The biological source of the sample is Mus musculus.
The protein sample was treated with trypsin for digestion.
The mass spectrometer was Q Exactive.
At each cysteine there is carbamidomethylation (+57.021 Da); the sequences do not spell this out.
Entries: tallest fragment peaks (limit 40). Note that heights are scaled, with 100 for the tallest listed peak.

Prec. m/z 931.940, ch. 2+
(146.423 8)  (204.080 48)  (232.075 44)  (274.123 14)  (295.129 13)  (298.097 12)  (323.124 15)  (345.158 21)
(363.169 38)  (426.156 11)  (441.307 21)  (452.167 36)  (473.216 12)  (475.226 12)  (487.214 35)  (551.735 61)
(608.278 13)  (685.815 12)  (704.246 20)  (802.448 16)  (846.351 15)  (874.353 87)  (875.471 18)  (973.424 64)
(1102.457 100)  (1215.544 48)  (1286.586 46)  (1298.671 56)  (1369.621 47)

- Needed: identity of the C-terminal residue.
  L/I, that is, leucine or isoleucine.

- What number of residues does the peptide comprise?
  The peptide is 16 residues long.

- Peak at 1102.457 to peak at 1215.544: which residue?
  Delta = 113.087; match: leucine or isoleucine (L/I) (residue mass 113.084).

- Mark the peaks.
  - 363.169: y3 +CAL
- 298.097: b2 +CH
- 426.156: b3 +Q
- 704.246: b5 +YD
- 874.353: b7 +GL
- 973.424: b8 +V
- 487.214: b8++
- 1102.457: b9 +E
- 551.735: b9++
- 1215.544: b10 +L
- 608.278: b10++
- 1286.586: b11 +A
- 345.158: y3-H2O
- 1369.621: b12-H2O
- 846.351: a7
- 204.080: CA-CO internal
- 232.075: CA internal
- 274.123: IC internal

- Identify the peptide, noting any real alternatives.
  CHQYDGLVELATICAL
Probability: 99%